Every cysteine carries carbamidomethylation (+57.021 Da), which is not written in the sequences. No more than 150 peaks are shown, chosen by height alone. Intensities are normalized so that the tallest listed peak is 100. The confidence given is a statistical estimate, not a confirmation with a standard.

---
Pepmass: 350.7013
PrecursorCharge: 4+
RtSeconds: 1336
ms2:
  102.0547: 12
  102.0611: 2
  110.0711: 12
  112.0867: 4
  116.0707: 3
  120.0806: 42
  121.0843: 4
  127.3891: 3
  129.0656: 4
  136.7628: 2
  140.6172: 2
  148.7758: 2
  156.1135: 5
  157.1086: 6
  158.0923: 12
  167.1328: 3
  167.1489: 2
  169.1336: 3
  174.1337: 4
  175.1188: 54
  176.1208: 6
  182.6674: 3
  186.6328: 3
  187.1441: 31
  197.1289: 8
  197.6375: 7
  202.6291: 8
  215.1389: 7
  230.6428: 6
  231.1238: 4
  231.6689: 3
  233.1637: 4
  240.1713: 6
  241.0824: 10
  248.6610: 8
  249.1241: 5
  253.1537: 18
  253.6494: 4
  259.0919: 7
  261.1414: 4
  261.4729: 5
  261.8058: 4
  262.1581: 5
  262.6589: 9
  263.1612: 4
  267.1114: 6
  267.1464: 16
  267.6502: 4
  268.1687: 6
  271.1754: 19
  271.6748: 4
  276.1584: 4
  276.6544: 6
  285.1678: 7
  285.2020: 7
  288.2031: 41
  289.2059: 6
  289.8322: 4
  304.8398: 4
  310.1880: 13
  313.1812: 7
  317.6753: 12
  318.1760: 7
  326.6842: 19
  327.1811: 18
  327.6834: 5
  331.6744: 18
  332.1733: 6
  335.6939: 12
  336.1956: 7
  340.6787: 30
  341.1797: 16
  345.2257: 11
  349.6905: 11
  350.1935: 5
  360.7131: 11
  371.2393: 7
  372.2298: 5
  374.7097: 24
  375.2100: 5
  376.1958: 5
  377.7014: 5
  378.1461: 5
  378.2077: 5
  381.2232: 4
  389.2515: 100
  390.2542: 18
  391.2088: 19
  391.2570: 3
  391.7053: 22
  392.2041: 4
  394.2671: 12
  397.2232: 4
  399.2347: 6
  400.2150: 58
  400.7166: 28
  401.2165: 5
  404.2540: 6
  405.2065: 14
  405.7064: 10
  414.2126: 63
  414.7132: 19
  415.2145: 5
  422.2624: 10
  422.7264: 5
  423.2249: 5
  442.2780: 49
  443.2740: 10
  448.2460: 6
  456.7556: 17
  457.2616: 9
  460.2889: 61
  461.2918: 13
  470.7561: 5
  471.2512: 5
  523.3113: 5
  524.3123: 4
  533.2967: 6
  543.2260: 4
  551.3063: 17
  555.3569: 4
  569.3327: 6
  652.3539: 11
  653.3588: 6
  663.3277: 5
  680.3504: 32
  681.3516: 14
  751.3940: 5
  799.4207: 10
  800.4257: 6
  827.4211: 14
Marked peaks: [(175.1188, "y1"), (288.2031, "y2"), (389.2515, "y3"), (460.2889, "y4"), (285.2020, "b2"), (422.2624, "b3"), (551.3063, "b4"), (276.1584, "b4++"), (680.3504, "b5"), (340.6787, "b5++"), (827.4211, "b6"), (414.2126, "b6++"), (470.7561, "b7++"), (157.1086, "y1-H2O"), (158.0923, "y1-NH3"), (271.1754, "y2-NH3"), (371.2393, "y3-H2O"), (372.2298, "y3-NH3"), (442.2780, "y4-H2O"), (555.3569, "y5-H2O"), (404.2540, "b3-H2O"), (202.6291, "b3-H2O++"), (533.2967, "b4-H2O"), (663.3277, "b5-NH3"), (331.6744, "b5-H2O++"), (405.2065, "b6-H2O++"), (394.2671, "a3"), (523.3113, "a4"), (652.3539, "a5"), (799.4207, "a6"), (187.1441, "int TI-CO"), (197.1289, "int TI-H2O"), (215.1389, "int TI"), (241.0824, "int EE-H2O"), (259.0919, "int EE"), (267.1114, "int HE"), (102.0547, "immonium E"), (110.0711, "immonium H"), (112.0867, "immonium R-NH3"), (120.0806, "immonium F"), (121.0843, "immonium F isotope"), (176.1208, "y1 isotope"), (289.2059, "y2 isotope"), (332.1733, "b5-H2O++ isotope"), (341.1797, "b5++ isotope"), (390.2542, "y3 isotope"), (391.2570, "y3 2nd isotope"), (405.7064, "b6-H2O++ isotope"), (414.7132, "b6++ isotope"), (415.2145, "b6++ 2nd isotope"), (461.2918, "y4 isotope"), (653.3588, "a5 isotope"), (681.3516, "b5 isotope"), (800.4257, "a6 isotope")]
What it could be:
- RKHEEFIATIR: very high
Formula: C62H102N20O17
Mass error: +2.1 ppm
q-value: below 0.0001
From protein: Zinc finger C2HC domain-containing protein 1A (ZC2HC1A, Q96GY0)
Position in protein: 82-92

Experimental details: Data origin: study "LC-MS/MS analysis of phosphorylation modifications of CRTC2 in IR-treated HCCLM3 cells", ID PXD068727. In terms of species, the sample is from Homo sapiens. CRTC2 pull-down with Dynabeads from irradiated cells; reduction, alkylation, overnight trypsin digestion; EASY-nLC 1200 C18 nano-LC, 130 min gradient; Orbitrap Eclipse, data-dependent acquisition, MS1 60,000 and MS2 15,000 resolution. Conditions of this sample: strain: HCCLM3; material: cells; treatment: ionizing irradiation; extract: CRTC2 pull-down, tryptic digest. Proteins were proteolysed with trypsin. Run on Orbitrap Eclipse, fragmented with HCD.